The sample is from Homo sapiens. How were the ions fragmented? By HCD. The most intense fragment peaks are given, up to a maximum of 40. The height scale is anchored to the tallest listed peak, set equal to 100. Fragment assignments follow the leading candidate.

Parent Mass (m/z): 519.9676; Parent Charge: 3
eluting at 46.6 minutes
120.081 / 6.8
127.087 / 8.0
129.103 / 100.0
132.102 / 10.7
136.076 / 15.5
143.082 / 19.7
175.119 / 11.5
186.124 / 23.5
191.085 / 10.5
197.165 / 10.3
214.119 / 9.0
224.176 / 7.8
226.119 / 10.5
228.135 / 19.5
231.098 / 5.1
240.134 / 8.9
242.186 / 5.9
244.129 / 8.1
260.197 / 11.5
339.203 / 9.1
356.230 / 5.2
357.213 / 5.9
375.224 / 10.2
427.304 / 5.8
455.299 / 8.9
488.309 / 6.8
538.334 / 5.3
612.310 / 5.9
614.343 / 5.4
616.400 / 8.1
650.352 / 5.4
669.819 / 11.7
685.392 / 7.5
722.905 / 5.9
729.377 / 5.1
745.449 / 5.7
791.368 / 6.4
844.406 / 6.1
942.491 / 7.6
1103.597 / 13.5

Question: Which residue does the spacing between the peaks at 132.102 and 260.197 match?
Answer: Measured gap 128.095 versus residue mass 128.095: a match to lysine (K).

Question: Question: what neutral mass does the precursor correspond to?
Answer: Applying (m/z − 1.00728) × 3 yields 1556.881 Da.

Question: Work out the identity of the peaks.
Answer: 132.10 -> y1 +L; 260.20 -> y2 +K; 375.22 -> y3 +D; 488.31 -> y4 +I; 616.40 -> y5 +K; 745.45 -> y6 +E; 1103.60 -> y9 +TEQ; 242.19 -> b2 +KL; 356.23 -> b3 +N; 455.30 -> b4 +V; 685.39 -> b6 +TE; 942.49 -> b8 +QE; 357.21 -> y3-H2O; 224.18 -> b2-H2O; 339.20 -> b3-NH3; 538.33 -> b5-H2O; 427.30 -> a4

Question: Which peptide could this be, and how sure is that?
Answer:
#1 KLNVTEQEKIDKL: almost certain

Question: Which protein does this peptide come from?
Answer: Alpha-enolase (ENO1, P06733), residues 81 to 93.

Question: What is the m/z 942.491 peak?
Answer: Ion: b8. m/z: 942.491. Corresponds to the first 8 residues (KLNVTEQE), charge 1+.